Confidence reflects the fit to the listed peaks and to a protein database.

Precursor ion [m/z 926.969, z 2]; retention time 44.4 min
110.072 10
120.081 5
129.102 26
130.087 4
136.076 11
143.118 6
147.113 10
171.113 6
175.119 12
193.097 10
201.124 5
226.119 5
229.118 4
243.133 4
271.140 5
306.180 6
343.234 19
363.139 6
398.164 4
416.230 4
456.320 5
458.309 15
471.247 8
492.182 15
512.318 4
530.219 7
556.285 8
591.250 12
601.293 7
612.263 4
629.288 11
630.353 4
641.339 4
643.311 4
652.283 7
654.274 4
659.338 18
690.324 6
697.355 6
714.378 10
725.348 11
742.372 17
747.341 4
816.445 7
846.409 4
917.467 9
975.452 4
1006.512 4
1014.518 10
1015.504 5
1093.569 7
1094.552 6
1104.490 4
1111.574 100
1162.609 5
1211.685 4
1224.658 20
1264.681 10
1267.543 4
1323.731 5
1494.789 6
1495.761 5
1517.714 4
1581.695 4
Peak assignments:
175.119: y1
458.309: y4
630.353: y6
917.467: y9
1014.518: y10
1111.574: y11
556.285: y11^2
1224.658: y12
1323.731: y13
1494.789: y15
530.219: b5
629.288: b6
742.372: b7
1094.552: b11
1093.569: y11-H2O
398.164: b4-H2O
612.263: b6-NH3
725.348: b7-NH3
601.293: a6
714.378: a7
143.118: internal IG-CO
171.113: internal IG
201.124: internal DI-CO
229.118: internal DI
271.140: internal GNV
Interpretation: DDKGNVLPPGTEGDIGIR - 99%
PTMs: none
Explained intensity: 52%
Backbone bonds with an ion: 10 of 17
Neutral mass: 1851.923 Da

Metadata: Taxon: Homo sapiens. Recorded for this sample: material: liver tissue; method: LC-MS/MS, Q Exactive HF. Fragmentation | HCD.